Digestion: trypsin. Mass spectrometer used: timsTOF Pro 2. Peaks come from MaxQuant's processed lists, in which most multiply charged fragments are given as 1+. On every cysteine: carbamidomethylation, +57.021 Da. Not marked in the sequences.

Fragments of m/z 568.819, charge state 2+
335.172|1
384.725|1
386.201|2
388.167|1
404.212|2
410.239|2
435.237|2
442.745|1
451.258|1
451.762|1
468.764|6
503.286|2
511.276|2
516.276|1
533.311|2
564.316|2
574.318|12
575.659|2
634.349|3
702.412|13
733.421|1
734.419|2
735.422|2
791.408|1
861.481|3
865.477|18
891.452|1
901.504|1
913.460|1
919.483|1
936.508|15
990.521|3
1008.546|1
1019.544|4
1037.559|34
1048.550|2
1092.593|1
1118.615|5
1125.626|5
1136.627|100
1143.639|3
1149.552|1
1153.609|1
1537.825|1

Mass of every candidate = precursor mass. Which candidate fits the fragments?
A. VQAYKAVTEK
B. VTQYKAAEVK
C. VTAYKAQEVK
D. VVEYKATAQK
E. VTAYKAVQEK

Best fit: E

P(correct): 99%
What each peak is:
386.20: y3-H2O
404.21: y3
468.76: y8²⁺
503.29: y4
574.32: y5
634.35: b6
702.41: y6
733.42: b7
861.48: b8
865.48: y7
919.48: y8-NH3
936.51: y8
990.52: b9
1019.54: y9-H2O
1037.56: y9
1136.63: parent